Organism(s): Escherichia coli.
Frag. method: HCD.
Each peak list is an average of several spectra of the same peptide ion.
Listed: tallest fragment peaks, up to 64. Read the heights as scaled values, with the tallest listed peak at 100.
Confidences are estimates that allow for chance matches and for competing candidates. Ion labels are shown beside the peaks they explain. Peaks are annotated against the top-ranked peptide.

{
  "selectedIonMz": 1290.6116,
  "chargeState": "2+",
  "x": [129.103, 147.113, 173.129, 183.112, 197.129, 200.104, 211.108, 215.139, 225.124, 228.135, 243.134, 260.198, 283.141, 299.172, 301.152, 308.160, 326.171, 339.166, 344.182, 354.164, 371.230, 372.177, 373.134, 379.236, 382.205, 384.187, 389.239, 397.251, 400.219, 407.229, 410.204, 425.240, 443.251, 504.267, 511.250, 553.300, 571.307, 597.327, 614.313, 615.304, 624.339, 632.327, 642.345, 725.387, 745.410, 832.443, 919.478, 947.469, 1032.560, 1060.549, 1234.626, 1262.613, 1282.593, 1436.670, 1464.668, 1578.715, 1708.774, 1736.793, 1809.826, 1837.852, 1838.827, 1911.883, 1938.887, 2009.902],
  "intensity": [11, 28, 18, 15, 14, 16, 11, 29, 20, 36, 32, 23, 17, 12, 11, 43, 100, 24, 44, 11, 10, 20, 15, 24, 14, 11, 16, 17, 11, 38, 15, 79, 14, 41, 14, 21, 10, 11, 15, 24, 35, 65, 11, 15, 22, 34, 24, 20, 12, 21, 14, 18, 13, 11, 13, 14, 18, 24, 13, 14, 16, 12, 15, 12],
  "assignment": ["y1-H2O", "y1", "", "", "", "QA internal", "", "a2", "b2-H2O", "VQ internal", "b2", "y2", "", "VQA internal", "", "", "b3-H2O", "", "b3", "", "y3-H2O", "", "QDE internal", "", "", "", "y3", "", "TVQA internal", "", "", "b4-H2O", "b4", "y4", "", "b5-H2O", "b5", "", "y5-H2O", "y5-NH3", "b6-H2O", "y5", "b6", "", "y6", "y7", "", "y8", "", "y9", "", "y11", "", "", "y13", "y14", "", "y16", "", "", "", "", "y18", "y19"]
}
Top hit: ELTVQAST(+14.02)GTNSDSDLDSIQDEIK - very high, 99%
Formula: C105H174N28O47 | Explained intensity: 65% | Bond coverage: 18 of 23 | Order taken from the database: E1-L2, S7-T8, G9-T10, S12-D13, S14-D15